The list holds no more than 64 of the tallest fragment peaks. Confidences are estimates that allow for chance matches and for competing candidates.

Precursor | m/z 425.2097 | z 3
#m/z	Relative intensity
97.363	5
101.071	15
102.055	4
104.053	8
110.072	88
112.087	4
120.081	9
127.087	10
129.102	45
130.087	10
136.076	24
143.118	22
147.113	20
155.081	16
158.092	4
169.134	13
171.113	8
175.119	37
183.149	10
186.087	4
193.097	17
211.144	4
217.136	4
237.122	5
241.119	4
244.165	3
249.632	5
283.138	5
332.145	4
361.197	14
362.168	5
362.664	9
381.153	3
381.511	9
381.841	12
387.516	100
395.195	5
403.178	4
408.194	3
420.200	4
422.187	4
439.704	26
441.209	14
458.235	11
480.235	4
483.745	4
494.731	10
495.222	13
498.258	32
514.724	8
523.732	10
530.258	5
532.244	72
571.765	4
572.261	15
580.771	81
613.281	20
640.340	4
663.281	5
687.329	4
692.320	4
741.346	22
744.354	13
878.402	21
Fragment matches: 175.119: y1 +R | 361.197: y2 +W | 498.258: y3 +H | 249.632: y3++ | 613.281: y4 +D | 741.346: y5 +Q | 878.402: y6 +H | 439.704: y6++ | 532.244: y8++ +GQ | 580.771: y9++ +P | 387.516: y9+++ | 211.144: b2 +LP | 158.092: y1-NH3 | 241.119: y3-NH3++ | 362.168: y5-H2O++ | 362.664: y5-NH3++ | 494.731: y7-H2O++ | 495.222: y7-NH3++ | 523.732: y8-NH3++ | 571.765: y9-H2O++ | 572.261: y9-NH3++ | 183.149: a2 | 127.087: int(PG-CO) | 155.081: int(PG) | 186.087: int(GQ) | 283.138: int(PGQ) | 381.153: int(HQD) | 420.200: int(PGQH) | 663.281: int(PGQHQD) | 101.071: Q immonium | 110.072: H immonium | 112.087: R-NH3 immonium
Sequence: LPGQHQDHWR
Estimated confidence: secure
Lower-ranked matches: -
Molecular formula: C56H80N20O15
Error: -3.1 ppm
Share of listed intensity explained: 68%
Bond coverage: 8 of 9
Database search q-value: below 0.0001
Observed mass: 1272.607 Da

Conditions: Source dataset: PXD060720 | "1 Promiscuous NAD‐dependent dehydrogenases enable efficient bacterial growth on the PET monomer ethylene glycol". In terms of species, the sample is from Paracoccus denitrificans SD1. The digesting enzyme was trypsin. These are HCD spectra acquired on Orbitrap Exploris 480.